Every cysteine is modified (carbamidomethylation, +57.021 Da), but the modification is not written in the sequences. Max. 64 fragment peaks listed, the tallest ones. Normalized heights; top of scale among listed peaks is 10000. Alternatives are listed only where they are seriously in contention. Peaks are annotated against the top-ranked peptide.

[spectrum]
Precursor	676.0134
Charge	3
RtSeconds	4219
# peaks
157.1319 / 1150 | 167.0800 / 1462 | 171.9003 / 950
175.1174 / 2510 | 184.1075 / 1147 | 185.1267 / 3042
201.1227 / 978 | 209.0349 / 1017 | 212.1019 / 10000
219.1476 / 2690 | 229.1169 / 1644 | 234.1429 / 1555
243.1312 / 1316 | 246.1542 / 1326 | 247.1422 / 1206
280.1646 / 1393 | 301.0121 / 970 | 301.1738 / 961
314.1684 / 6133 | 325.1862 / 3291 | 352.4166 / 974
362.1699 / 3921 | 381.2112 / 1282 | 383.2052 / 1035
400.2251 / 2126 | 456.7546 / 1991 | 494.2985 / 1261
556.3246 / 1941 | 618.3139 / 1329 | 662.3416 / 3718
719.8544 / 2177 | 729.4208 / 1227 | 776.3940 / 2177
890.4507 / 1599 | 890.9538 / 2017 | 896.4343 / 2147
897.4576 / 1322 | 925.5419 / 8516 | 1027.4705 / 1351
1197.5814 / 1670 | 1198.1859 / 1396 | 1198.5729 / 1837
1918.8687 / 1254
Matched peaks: 175.12: y1+ +R, 246.15: y2+ +A, 400.23: y4+ +PG, 556.32: y5+ +R, 456.75: y8++ +IQD, 662.34: y12++, 719.85: y13++ +D, 776.39: y14++ +L, 890.45: y16++ +DI, 247.14: b2+ +VF, 362.17: b3+ +D, 890.95: b16++, 383.21: y4-NH3+, 618.31: y11-NH3++, 219.15: a2+
Likeliest peptide: VFDILDAQPDIQDRPGAR
How sure: 0.99
Close rivals: none
PTMs: none; Formula: C88H140N26O29; Theoretical neutral mass: 2025.0280 Da; Explained intensity: 34%; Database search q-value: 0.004; Species: Nitrospira moscoviensis; Observed mass: 2025.018 Da

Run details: Sample from Nitrospira moscoviensis. Conditions of this sample: run type: fraction series; strain: M-1; genome: NZ_CP011801.1; material: cells; medium: NOB mineral salts medium with nitrite; setting: membrane bioreactor, steady state; extract: soluble protein fraction, high pH reversed-phase fractionated; fraction: high pH fraction 5. The protein sample was treated with trypsin for digestion. Measured on Q Exactive.